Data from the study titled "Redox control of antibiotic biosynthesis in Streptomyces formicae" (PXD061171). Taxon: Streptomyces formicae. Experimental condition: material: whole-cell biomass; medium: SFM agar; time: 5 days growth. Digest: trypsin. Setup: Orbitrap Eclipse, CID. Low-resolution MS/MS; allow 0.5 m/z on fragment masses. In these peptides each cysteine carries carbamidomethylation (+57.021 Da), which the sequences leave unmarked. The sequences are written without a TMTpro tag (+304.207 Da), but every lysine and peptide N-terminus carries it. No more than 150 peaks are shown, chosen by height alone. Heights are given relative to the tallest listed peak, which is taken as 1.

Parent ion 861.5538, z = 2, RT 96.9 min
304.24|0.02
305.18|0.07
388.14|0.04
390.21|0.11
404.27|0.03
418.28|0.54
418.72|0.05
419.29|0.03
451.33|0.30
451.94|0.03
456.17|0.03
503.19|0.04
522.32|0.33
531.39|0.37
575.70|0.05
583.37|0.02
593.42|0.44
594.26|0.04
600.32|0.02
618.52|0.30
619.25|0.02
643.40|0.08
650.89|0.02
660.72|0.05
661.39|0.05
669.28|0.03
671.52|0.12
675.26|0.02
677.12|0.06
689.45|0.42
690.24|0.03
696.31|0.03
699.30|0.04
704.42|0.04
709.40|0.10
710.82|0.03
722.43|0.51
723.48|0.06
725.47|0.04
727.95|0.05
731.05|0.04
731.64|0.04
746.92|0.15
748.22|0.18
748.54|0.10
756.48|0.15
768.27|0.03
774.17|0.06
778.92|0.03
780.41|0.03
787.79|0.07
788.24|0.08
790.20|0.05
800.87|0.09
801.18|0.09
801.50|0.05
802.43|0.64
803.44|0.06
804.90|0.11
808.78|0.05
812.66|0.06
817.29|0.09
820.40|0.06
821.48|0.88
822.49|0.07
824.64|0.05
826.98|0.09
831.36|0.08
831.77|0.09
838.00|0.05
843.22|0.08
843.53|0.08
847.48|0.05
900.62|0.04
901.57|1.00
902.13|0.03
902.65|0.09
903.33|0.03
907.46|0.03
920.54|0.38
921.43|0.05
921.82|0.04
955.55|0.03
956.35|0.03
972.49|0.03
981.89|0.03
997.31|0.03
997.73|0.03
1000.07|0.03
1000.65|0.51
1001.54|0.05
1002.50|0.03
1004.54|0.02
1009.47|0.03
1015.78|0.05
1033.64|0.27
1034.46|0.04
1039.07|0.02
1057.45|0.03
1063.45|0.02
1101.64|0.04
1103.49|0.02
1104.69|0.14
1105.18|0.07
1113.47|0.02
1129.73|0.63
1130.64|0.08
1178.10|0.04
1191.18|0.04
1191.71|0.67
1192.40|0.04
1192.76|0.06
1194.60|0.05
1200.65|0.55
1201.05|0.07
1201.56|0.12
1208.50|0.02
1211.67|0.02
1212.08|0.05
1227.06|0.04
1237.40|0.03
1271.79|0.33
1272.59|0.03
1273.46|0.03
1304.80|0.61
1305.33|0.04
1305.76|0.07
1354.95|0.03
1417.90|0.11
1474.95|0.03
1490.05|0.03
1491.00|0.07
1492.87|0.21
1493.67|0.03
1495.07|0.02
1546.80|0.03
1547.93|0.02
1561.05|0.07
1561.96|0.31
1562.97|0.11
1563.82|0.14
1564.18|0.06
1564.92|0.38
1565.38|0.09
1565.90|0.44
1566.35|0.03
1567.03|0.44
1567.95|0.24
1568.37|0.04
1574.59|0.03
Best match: LISALVVEAAK (near certain, 99%)
Modified residues: only the fixed ones; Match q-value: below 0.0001; Measured neutral mass: 1721.093 Da; Stretches of unproven order: none
Labelled peaks: a1 = 390.21 | b1 = 418.28 | y1 = 451.33 | y2 = 522.32 | b2 = 531.39 | y3 = 593.42 | y3 13C = 594.26 | b3-H2O = 600.32 | b3 = 618.52 | b4-H2O = 671.52 | b4 = 689.45 | y4-H2O = 704.42 | y4 = 722.43 | y4 13C = 723.48 | b5 = 802.43 | y5 = 821.48 | y5 13C = 822.49 | b6 = 901.57 | y6 = 920.54 | y6 13C = 921.43 | b7 = 1000.65 | b7 13C = 1001.54 | y7 = 1033.64 | y7 13C = 1034.46 | y8 = 1104.69 | b8 = 1129.73 | b8 13C = 1130.64 | y9 = 1191.71 | b9 = 1200.65 | b10 = 1271.79 | y10 = 1304.80